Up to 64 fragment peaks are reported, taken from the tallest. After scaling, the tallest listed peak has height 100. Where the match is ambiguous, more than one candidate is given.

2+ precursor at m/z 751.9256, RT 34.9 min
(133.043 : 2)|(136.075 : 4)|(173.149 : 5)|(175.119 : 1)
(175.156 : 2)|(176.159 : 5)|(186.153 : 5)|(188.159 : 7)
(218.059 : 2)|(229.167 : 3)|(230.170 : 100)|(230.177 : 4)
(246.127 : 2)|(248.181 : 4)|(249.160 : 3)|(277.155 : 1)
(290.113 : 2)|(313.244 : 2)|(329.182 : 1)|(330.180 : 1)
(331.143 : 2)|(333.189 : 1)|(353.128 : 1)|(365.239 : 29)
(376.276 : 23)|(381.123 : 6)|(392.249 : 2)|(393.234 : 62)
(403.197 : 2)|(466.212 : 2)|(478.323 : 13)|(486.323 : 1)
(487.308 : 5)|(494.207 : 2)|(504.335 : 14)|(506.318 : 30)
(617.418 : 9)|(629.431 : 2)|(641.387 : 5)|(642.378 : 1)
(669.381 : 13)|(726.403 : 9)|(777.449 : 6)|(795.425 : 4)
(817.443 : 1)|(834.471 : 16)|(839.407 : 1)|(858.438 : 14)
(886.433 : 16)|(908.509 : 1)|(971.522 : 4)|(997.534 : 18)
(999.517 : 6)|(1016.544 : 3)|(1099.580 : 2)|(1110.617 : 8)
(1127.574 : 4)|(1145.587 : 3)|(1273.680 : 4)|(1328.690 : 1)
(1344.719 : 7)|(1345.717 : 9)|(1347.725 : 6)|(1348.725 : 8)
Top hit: [TMT6plex]-YIYGC[Carbamidomethyl]LQK[TMT6plex], firm
Mods: a TMT 6/10/11-plex tag on the N-terminus, carbamidomethylation on C5 and a TMT 6/10/11-plex tag on K8
Elemental formula: C64[13C]8H113N13[15N]2O17S
Theoretical neutral mass: 1501.8369 Da
Intensity explained: 81%
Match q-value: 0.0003
Neutral mass: 1501.837 Da
Order not shown by the fragments: none
Annotation: [(133.04, "C(cam) immonium"), (136.08, "Y immonium"), (218.06, "internal GC[Carbamidomethyl]"), (230.17, "tag ion"), (249.16, "internal IY-CO"), (277.16, "internal IY"), (331.14, "internal GC[Carbamidomethyl]L"), (365.24, "a1"), (376.28, "y1"), (381.12, "internal YGC[Carbamidomethyl]"), (393.23, "b1"), (478.32, "a2"), (486.32, "y2-H2O"), (487.31, "y2-NH3"), (494.21, "internal IYGC[Carbamidomethyl]"), (504.34, "y2"), (506.32, "b2"), (617.42, "y3"), (641.39, "a3"), (669.38, "b3"), (726.40, "b4"), (777.45, "y4"), (817.44, "y5-NH3"), (834.47, "y5"), (858.44, "a5"), (886.43, "b5"), (971.52, "a6"), (997.53, "y6"), (999.52, "b6"), (1099.58, "a7"), (1110.62, "y7"), (1127.57, "b7")]

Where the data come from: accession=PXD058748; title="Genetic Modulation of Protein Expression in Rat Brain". The sample under study is from Rattus norvegicus. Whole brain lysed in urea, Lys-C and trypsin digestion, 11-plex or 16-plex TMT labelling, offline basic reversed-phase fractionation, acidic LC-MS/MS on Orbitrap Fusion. Conditions of this sample: material: whole brain. Proteolysis was carried out with trypsin. Precursors were fragmented using HCD; instrument: Orbitrap Fusion.